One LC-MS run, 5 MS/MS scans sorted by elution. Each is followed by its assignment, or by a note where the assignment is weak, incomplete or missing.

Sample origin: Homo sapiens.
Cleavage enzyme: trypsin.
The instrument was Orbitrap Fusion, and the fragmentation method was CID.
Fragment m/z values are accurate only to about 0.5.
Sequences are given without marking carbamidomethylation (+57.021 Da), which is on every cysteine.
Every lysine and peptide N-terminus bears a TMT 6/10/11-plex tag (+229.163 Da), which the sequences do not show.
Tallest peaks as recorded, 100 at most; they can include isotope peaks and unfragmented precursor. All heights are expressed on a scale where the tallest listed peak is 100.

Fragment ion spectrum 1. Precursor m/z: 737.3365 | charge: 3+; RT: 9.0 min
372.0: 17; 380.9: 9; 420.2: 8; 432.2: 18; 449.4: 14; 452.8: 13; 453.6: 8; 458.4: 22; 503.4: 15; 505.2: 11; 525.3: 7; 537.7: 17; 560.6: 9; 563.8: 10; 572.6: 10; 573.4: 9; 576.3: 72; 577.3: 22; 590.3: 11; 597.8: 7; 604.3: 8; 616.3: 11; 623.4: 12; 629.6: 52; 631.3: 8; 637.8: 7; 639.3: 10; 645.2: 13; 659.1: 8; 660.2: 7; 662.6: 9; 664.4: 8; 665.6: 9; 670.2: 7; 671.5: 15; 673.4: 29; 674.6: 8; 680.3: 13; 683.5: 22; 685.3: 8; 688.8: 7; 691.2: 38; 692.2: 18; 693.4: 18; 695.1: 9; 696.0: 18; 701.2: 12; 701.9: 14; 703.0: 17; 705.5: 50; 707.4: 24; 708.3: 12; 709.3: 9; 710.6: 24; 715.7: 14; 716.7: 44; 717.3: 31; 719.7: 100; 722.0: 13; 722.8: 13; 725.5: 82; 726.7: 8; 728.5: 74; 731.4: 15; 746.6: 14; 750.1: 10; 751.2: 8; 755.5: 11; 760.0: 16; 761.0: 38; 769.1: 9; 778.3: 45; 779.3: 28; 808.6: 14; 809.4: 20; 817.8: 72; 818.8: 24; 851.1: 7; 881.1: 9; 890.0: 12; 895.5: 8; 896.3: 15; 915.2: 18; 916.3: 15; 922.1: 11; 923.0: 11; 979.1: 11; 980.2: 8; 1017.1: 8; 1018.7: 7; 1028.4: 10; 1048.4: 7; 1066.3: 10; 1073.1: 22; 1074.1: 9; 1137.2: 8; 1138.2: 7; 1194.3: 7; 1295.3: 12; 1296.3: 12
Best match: SDASCTAGSAGTHSN(deam)GVSTGR
Conf.: high
Chemical formula: C82[13C]4H141N28[15N]O37S; Source protein: P2X purinoceptor 4 (P2RX4, Q99571); Order taken from the database: S1-D2, A3-S4, A7-G8, A10-G11, G16-V17, S18-G20
Fragment matches: 420.2 -> y4 | 432.2 -> b2 | 572.6 -> y12²⁺ | 576.3 -> y6 | 577.3 -> y6+i | 590.3 -> b4 | 597.8 -> b11²⁺ | 616.3 -> y13²⁺ | 680.3 -> y15²⁺ | 691.2 -> y7 | 692.2 -> y7+i | 716.7 -> b13²⁺ | 750.1 -> b5 | 778.3 -> y8 | 779.3 -> y8+i | 817.8 -> b15²⁺ | 851.1 -> b6 | 890.0 -> y19²⁺ | 915.2 -> y9 | 1018.7 -> b20²⁺ | 1048.4 -> b9-H2O | 1066.3 -> b9 | 1194.3 -> b11

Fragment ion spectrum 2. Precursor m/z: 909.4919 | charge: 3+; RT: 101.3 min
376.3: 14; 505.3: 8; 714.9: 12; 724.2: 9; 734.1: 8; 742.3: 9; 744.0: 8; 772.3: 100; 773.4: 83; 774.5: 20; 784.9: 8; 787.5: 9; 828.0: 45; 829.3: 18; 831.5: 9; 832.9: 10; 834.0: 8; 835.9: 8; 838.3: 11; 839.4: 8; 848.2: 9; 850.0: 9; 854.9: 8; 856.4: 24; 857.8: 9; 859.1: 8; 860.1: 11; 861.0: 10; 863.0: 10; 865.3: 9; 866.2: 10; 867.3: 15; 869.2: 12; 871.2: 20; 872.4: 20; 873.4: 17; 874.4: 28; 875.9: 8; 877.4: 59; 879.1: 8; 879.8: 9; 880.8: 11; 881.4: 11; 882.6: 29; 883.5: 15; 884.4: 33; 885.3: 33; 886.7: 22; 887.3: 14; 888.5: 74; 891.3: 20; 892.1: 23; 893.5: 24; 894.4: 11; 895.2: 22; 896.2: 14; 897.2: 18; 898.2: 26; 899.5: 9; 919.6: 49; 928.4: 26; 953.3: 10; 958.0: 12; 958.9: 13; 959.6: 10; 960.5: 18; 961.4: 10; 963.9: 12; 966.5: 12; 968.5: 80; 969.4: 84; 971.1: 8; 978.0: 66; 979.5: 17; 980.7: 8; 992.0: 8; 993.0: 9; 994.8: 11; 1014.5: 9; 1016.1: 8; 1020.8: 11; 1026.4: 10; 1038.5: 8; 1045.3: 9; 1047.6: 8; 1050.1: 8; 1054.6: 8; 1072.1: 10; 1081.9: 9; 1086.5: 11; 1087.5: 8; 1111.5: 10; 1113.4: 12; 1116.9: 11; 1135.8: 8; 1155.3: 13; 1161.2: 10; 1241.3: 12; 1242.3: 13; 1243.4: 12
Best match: LHEQTQFQGPSGDLSVPAVEK at M+1
Conf.: fairly high
Also possible: LHEQTQFQ(deam)GPSGDLSVPAVEK, very low
The 1 Da shift has two readings: isotope or deamidation.
Chemical formula: C115[13C]8H195N29[15N]2O38; Source protein: Regulating synaptic membrane exocytosis protein 2 (RIMS2, Q9UQ26); Order taken from the database: L1-T5, F7-D13, S15-V16, A18-V19
Fragment matches, taking the likeliest candidate: 376.3 -> y1 | 505.3 -> y2 | 734.1 -> y13-H2O²⁺ | 772.3 -> y5 | 828.0 -> b13²⁺ | 838.3 -> b5 | 880.8 -> y15²⁺ | 884.4 -> b14²⁺ | 966.5 -> b6 | 968.5 -> b16-H2O²⁺ | 1026.4 -> b17²⁺ | 1050.1 -> y18-H2O²⁺

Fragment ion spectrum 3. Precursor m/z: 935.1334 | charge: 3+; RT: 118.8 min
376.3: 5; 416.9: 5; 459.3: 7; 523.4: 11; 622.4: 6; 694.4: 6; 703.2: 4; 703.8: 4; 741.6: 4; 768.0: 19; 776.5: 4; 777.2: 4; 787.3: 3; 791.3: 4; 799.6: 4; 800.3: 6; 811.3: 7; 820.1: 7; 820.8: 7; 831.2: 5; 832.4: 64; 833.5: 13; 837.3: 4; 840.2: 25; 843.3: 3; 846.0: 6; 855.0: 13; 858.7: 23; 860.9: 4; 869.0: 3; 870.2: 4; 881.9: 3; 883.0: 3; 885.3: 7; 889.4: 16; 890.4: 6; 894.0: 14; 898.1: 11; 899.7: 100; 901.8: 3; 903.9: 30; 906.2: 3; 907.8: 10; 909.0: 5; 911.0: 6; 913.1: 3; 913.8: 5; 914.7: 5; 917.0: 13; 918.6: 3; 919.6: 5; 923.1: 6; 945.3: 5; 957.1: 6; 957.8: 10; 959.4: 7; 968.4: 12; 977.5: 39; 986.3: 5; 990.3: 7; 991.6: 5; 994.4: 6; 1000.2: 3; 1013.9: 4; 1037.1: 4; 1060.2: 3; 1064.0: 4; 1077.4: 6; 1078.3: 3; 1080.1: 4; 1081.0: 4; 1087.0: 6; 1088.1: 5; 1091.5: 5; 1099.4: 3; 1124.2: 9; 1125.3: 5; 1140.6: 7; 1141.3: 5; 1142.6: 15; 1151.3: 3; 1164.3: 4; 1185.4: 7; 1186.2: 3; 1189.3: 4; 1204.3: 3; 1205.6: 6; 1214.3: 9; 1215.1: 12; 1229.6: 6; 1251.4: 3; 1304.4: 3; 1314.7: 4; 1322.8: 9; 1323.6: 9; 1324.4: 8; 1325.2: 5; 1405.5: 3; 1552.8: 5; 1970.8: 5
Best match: AGTPSGSSADEDTFSSSSAPIVFK
Conf.: fairly high
Chemical formula: C116[13C]8H193N27[15N]2O44; Order taken from the database: A1-T3, S5-S7, S8-A9, D10-T13, S18-A19, P20-I21
Fragment matches: 376.3 -> y1 | 459.3 -> b3 | 523.4 -> y2 | 622.4 -> y3 | 768.0 -> b14-H2O²⁺ | 787.3 -> b7 | 832.4 -> y5 | 833.5 -> y5+i | 855.0 -> b16-H2O²⁺ | 907.8 -> b17²⁺ | 945.3 -> b9 | 977.5 -> b19-H2O²⁺ | 1091.5 -> b21²⁺ | 1124.2 -> y20²⁺ | 1405.5 -> b13 | 1552.8 -> b14

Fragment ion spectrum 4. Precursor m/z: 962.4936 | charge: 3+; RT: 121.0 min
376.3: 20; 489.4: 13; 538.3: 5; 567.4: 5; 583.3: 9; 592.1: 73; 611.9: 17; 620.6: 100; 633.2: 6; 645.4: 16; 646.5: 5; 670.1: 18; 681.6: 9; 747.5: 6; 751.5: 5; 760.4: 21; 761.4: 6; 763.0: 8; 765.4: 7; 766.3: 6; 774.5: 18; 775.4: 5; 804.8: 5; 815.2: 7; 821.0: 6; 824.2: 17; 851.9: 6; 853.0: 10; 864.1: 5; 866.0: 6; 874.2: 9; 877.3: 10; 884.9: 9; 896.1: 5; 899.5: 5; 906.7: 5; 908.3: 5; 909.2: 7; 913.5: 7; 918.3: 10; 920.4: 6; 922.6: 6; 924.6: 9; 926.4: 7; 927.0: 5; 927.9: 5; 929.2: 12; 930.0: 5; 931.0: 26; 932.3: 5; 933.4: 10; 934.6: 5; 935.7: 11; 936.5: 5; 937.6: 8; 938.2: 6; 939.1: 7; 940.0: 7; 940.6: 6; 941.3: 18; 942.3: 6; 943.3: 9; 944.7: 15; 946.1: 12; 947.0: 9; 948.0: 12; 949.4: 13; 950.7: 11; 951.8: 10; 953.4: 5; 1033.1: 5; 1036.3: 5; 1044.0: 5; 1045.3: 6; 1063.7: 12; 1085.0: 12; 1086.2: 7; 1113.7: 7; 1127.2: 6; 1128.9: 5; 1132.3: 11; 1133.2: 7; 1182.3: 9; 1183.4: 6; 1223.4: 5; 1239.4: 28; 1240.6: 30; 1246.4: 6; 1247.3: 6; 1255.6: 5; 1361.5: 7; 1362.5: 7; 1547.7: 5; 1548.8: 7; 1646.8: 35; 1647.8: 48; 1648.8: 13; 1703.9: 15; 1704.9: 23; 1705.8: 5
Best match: QFQNGNDVNDWVGPPNNN(deam)GVIK
Conf.: fairly high
Chemical formula: C121[13C]8H195N33[15N]2O40; Order taken from the database: Q1-Q3, G5-D7, N9-D10, G19-V20
Fragment matches: 376.3 -> y1 | 489.4 -> y2 | 592.1 -> y9²⁺ | 620.6 -> y10²⁺ | 645.4 -> y4 | 646.5 -> y4+i | 670.1 -> y11²⁺ | 681.6 -> b10²⁺ | 747.5 -> b4 | 760.4 -> y5 | 761.4 -> y5+i | 763.0 -> y12²⁺ | 774.5 -> b11²⁺ | 824.2 -> b12²⁺ | 877.3 -> y14²⁺ | 918.3 -> b6 or y15-H2O²⁺ | 927.0 -> y15²⁺ | 949.4 -> b15²⁺ | 1063.7 -> b17²⁺ | 1127.2 -> y19²⁺ | 1132.3 -> b8 | 1133.2 -> b8+i | 1182.3 -> y20-H2O²⁺ | 1361.5 -> b10 | 1362.5 -> b10+i | 1547.7 -> b11 | 1646.8 -> b12 | 1703.9 -> b13

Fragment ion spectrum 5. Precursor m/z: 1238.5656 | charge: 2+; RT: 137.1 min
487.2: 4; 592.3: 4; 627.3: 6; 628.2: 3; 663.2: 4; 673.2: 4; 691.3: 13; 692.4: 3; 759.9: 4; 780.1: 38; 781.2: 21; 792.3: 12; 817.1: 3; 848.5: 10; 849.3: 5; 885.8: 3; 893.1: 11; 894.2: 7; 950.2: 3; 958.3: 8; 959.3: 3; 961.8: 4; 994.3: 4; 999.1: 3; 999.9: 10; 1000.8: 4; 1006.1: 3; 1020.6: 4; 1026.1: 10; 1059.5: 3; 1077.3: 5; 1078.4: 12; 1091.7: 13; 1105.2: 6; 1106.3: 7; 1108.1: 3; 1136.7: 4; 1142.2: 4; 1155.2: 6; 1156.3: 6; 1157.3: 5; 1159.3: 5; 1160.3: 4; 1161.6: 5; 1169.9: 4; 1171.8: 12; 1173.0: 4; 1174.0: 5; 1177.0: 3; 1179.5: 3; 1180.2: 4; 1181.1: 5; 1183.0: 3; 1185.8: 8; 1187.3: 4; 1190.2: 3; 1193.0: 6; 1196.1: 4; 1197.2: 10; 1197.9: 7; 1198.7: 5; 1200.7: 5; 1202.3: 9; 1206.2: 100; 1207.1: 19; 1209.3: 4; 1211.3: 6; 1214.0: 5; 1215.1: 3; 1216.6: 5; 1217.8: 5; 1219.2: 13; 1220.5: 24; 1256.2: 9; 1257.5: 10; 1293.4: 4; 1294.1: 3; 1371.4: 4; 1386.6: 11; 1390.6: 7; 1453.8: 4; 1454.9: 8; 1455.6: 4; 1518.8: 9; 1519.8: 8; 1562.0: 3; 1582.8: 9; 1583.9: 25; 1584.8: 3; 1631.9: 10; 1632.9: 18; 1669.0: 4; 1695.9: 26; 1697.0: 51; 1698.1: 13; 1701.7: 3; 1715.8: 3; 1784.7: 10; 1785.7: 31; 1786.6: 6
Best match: QM(ox)SVPGIFNPHEIPEEMCD at M+1
Conf.: medium
Also possible: QM(ox)SVPGIFN(deam)PHEIPEEMCD, very low
The 1 Da shift has two readings: isotope or deamidation.
Source protein: Exportin-1 (XPO1, O14980)
Fragment matches, taking the likeliest candidate: 487.2 -> b2-H2O | 592.3 -> b3 | 663.2 -> a4 | 673.2 -> b4-H2O | 691.3 -> b4 | 692.4 -> b4+i | 780.1 -> y6 | 781.2 -> y6+i | 848.5 -> b13²⁺ | 893.1 -> y7 or y15²⁺ | 958.3 -> b7 | 959.3 -> b7+i | 1026.1 -> b16²⁺ | 1091.7 -> b17²⁺ | 1159.3 -> y9 | 1160.3 -> y9+i | 1256.2 -> y10 | 1453.8 -> b11 | 1582.8 -> b12 | 1695.9 -> b13 | 1784.7 -> y15